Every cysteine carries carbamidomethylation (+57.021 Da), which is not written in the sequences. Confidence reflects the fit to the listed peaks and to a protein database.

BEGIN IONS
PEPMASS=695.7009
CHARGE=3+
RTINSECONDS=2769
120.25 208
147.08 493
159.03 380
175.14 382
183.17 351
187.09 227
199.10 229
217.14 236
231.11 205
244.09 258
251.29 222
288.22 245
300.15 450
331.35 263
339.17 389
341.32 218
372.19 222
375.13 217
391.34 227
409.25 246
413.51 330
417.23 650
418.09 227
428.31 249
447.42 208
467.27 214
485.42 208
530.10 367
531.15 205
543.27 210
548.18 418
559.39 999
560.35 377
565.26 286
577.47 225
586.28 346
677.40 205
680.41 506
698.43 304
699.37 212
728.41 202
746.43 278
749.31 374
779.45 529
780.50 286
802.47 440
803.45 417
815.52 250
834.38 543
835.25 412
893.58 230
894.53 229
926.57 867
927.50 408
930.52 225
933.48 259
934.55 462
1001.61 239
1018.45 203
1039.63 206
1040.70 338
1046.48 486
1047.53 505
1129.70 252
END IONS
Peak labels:
mz,ion
147.08,y1 +K
331.35,y3 +AL
559.39,y5 +PM
802.47,y7 +GW
930.52,y8 +Q
1001.61,y9 +A
1129.70,y10 +Q
565.26,y10²⁺
834.38,y15²⁺
548.18,b5
746.43,b7 +PT
543.27,b10²⁺ +PIQ
300.15,b3-H2O
815.52,a8
728.41,b7-H2O or y6-NH3
120.25,Imm-F
159.03,Imm-W
560.35,y5 isotope
Hits:
1. LGFTEPTPIQAQGWPMALK (0.99)
Modified residues: none; Calculated mass: 2084.0765 Da; Precursor error: +2.1 ppm; Backbone bonds with an ion: 10 of 18; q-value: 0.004; Observed mass: 2084.081 Da

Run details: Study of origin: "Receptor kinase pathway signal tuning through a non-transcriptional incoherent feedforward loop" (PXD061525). The material is from Arabidopsis thaliana. The study asks how CLE45 peptide signalling through the receptor kinase BAM3 regulates its downstream effector MAKR5 in Arabidopsis vascular development. MAKR5-GFP was immunoprecipitated from wild-type or bam3-2 backgrounds after mock or CLE45 treatment in three experiments (roots, seedlings, VISUAL-assay cotyledons). Interactors and MAKR5 phosphorylation were analysed by LC-MS/MS. Sample details: treatment: CLE45 peptide; material: seedlings; dose: 20 nM; time: 2 h treatment; extract: anti-GFP immunoprecipitate, MAKR5 gel band 60-100 kDa. Proteolysis was carried out with trypsin. Instrument for these spectra: Orbitrap Fusion. The fragment scans are low resolution (about ±0.5 m/z).